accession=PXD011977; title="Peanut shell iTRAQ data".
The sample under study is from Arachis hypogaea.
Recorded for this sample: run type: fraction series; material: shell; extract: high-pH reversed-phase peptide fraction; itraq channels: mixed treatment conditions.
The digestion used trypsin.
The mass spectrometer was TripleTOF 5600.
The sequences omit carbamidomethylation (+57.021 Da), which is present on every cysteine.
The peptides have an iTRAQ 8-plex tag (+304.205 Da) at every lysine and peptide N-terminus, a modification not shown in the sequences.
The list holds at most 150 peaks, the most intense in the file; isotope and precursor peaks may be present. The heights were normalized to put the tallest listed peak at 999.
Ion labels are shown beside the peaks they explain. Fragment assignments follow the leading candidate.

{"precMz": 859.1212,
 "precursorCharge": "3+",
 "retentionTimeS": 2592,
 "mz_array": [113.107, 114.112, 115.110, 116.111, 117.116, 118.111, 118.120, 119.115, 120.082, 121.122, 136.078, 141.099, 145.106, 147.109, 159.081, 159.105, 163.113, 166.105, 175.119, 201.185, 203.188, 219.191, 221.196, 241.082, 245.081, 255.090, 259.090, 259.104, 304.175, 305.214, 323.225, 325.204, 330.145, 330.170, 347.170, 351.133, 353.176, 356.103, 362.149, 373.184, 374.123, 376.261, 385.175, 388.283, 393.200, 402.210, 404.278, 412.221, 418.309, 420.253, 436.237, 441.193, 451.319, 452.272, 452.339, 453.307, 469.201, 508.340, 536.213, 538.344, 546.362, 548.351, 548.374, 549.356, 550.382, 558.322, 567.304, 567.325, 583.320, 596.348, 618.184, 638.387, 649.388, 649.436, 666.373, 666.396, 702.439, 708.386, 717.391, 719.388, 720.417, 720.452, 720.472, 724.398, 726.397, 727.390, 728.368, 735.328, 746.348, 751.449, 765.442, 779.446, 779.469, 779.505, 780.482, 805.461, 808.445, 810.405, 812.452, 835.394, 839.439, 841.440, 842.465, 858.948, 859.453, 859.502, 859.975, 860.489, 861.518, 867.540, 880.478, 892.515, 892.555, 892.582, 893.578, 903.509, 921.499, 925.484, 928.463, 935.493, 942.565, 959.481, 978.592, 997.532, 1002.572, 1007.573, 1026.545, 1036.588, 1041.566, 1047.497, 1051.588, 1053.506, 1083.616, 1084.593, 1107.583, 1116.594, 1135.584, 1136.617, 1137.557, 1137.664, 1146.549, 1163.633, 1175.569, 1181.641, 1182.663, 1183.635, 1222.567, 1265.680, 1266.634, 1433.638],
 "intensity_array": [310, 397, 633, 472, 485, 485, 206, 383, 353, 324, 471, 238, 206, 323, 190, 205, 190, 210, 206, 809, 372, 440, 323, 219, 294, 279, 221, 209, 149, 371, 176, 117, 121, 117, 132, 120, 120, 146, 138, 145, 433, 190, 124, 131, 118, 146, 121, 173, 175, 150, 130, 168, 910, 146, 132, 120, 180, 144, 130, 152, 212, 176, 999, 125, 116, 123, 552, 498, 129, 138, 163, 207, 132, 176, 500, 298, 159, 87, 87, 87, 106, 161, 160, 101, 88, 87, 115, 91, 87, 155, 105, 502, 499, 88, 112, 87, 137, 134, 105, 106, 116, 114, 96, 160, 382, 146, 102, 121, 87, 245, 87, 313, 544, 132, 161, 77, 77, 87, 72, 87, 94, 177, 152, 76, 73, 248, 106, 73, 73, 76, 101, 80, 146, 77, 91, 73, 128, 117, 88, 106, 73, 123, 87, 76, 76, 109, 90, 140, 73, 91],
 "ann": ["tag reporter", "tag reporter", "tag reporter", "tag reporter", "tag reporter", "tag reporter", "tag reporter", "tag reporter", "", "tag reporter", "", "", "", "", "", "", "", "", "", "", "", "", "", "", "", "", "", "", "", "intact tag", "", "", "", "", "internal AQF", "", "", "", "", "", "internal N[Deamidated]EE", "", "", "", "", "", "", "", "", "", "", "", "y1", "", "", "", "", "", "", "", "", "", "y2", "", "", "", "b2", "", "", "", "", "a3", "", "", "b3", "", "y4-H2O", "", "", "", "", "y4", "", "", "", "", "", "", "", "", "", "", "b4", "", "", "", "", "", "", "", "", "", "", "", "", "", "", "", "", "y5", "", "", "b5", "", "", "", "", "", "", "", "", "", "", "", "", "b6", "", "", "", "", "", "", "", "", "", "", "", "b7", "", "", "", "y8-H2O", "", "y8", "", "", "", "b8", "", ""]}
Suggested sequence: FDVLLN[Deamidated]EEEDAQFATPK
Estimated probability: 0.99
PTMs: deamidation on N6
Monoisotopic mass: 2574.3315 Da
Precursor mass error: +4.0 ppm
Bond coverage: 12 of 16
Observed mass: 2574.342 Da